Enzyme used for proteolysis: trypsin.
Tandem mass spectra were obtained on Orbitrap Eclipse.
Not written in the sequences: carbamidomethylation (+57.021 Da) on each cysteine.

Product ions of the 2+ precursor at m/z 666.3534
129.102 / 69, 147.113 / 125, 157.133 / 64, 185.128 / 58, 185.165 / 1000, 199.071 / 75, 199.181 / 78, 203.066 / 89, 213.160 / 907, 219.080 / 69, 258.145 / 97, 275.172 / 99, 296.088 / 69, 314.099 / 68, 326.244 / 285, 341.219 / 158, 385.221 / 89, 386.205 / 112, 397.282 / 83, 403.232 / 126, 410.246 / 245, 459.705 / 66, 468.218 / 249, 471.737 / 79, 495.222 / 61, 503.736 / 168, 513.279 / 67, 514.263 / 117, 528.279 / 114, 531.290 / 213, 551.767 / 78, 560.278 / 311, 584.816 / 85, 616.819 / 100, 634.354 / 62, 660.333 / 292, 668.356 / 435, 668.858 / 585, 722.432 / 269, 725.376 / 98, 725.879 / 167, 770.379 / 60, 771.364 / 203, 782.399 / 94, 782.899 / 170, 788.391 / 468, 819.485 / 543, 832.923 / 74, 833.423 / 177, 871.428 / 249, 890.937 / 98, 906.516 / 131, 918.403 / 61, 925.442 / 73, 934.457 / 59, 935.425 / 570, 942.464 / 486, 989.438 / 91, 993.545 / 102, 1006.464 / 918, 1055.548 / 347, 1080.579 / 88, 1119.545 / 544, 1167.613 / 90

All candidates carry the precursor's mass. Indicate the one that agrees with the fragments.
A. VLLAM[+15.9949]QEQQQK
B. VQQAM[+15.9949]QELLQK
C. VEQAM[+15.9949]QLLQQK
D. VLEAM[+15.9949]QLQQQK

A

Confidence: 0.99
Labelled peaks: 129.102 = y1-H2O | 147.113 = y1 | 157.133 = internal LA-CO | 185.128 = internal LA | 185.165 = a2 | 213.160 = b2 | 219.080 = internal AM[+15.9949] | 258.145 = y2-NH3 | 275.172 = y2 | 326.244 = b3 | 385.221 = y3-H2O | 386.205 = y3-NH3 | 397.282 = b4 | 403.232 = y3 | 459.705 = y7-NH3++ | 468.218 = y7++ | 471.737 = y8-CH4SO++ | 495.222 = y8-NH3++ | 503.736 = y8++ | 513.279 = y4-H2O | 514.263 = y4-NH3 | 528.279 = y9-CH4SO++ | 531.290 = y4 | 551.767 = y9-NH3++ | 560.278 = y9++ | 616.819 = y10++ | 634.354 = p-CH4SO++ | 660.333 = y5 | 770.379 = y6-H2O | 771.364 = y6-NH3 | 788.391 = y6 | 871.428 = y7-CH4SO | 918.403 = y7-NH3 | 935.425 = y7 | 942.464 = y8-CH4SO | 989.438 = y8-NH3 | 993.545 = b9-CH4SO | 1006.464 = y8 | 1055.548 = y9-CH4SO | 1119.545 = y9